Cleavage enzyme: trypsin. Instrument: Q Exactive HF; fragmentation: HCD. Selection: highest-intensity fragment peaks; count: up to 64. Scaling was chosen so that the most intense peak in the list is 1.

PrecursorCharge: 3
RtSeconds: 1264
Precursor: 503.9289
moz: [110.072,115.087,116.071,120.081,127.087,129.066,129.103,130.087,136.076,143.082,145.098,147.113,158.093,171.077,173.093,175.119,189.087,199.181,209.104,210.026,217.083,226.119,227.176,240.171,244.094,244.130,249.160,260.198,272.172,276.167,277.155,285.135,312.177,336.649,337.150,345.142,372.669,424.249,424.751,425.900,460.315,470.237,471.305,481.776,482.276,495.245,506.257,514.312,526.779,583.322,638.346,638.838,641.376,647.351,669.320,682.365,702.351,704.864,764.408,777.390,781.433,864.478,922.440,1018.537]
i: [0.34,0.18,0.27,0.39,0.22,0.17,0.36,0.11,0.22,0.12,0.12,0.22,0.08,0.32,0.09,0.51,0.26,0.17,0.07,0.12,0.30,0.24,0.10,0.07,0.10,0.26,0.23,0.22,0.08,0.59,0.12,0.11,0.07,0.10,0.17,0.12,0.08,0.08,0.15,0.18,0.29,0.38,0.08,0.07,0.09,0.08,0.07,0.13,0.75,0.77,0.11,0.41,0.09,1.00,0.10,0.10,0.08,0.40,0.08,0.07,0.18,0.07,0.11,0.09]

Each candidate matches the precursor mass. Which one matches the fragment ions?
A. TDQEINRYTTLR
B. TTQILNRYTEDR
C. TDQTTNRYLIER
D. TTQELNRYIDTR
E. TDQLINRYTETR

Final answer: E, TDQLINRYTETR. Number of matched b and y ions: 6 for A, 2 for B, 7 for C, 3 for D and 11 for E.

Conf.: high
Fragment matches:
imm. Y	136.076
y1-NH3	158.093
y1	175.119
a2	189.087
LI-CO internal	199.181
b2	217.083
LI internal	227.176
DQ internal	244.094
y2	276.167
b3	345.142
y7++	470.237
y4	506.257
y8++	526.779
y9++	583.322
y10-H2O++	638.346
y10-NH3++	638.838
y10++	647.351
y5	669.320
y11++	704.864
y7-NH3	922.440